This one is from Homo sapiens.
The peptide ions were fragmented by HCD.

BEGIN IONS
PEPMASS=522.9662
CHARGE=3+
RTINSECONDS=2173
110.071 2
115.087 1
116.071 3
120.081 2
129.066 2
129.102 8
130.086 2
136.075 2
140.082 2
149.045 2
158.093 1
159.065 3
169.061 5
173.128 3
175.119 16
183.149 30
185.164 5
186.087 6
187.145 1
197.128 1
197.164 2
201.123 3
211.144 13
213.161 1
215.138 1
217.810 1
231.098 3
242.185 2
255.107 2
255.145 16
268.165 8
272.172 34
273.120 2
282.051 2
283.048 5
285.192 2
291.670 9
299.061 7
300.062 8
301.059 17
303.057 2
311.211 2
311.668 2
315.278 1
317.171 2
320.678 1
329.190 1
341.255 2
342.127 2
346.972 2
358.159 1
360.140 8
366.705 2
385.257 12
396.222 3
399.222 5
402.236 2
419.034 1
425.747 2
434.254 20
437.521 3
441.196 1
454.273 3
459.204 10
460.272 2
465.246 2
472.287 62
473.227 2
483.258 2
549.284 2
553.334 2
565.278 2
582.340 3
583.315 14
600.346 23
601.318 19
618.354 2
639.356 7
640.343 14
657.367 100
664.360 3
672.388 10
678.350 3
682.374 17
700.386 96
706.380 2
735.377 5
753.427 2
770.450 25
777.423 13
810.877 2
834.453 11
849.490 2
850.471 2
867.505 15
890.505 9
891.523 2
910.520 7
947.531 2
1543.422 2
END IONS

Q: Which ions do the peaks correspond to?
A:
175.119  y1
272.172  y2
385.257  y3
472.287  y4
600.346  y5
657.367  y6
329.190  y6++
770.450  y7
867.505  y8
434.254  y8++
242.185  b2
601.318  b5
700.386  b6
399.222  b7++
910.520  b8
158.093  y1-NH3
255.145  y2-NH3
454.273  y4-H2O
582.340  y5-H2O
291.670  y5-H2O++
639.356  y6-H2O
640.343  y6-NH3
320.678  y6-NH3++
753.427  y7-NH3
849.490  y8-H2O
850.471  y8-NH3
425.747  y8-NH3++
583.315  b5-H2O
682.374  b6-H2O
672.388  a6
173.128  int SI-CO
183.149  int PL-CO
186.087  int GQ
187.145  int LT-CO
197.128  int VP
201.123  int SI
211.144  int PL
215.138  int LT
231.098  int TE
255.107  int GQS-H2O
268.165  int PLG
273.120  int GQS
342.127  int TEE-H2O
358.159  int EEV
360.140  int TEE
396.222  int PLGQ
459.204  int TEEV
483.258  int PLGQS

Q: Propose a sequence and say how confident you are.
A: KLTEEVPLGQSIPR, 0.99

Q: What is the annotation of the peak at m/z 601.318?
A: m/z 601.318, ion b5, the first 5 residues (KLTEE), charge 1+.

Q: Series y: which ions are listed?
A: y1, y2, y3, y4, y5, y6, y7 and y8.

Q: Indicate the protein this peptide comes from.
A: E3 ubiquitin-protein ligase RNF31 (RNF31, Q96EP0), residues 1056 to 1069.